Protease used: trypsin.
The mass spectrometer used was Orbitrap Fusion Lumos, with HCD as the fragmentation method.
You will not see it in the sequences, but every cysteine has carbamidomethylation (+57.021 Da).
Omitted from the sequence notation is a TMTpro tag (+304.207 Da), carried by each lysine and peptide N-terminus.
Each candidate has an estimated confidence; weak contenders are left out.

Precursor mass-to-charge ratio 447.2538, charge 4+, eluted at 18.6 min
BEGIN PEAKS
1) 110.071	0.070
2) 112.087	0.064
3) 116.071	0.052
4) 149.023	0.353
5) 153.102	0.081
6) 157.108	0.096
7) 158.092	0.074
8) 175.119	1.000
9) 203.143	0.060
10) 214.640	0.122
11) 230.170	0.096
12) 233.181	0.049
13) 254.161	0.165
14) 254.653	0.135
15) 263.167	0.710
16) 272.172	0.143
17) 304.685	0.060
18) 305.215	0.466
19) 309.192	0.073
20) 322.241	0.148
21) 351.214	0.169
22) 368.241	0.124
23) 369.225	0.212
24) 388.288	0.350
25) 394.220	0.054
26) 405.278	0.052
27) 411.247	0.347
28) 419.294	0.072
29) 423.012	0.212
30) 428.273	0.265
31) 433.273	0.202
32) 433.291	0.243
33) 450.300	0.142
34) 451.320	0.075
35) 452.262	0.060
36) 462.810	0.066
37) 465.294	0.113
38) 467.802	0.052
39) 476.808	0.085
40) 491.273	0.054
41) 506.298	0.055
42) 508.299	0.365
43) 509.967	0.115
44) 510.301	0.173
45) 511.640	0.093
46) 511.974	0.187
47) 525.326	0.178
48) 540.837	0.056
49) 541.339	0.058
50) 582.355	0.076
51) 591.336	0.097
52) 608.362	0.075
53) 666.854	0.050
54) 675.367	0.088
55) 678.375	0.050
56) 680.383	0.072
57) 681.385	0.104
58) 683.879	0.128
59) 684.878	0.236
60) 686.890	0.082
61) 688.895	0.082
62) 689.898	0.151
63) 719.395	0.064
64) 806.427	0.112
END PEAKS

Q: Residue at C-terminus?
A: The residue is arginine (R).

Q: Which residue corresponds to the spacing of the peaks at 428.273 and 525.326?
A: Gap of 97.053 observed, consistent with residue mass 97.053 for proline (P).

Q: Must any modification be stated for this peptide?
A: Yes. Present: phosphorylation on T5.

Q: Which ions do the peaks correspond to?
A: y1 +R 175.119; y3 +PR 428.273; y3²⁺ 214.640; y4 +P 525.326; y4²⁺ 263.167; b1 +Q 433.273; b2²⁺ +K 433.291; b3²⁺ +S 476.808; b4²⁺ +Q 540.837; y1-H2O 157.108; y1-NH3 158.092; y3-NH3 411.247; y4-NH3 508.299; y4-NH3²⁺ 254.653; y5-H3PO4 608.362; y5-H3PO4²⁺ 304.685; b3-H2O²⁺ 467.802; b5-H3PO4²⁺ 582.355; b7-H2O²⁺ 719.395; a1 405.278; PR internal 254.161; PPR internal 351.214; immonium R-NH3 112.087; whole tag 305.215; b4²⁺ iso1 541.339

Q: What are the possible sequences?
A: QKSQT[Phospho]PPRR [99%]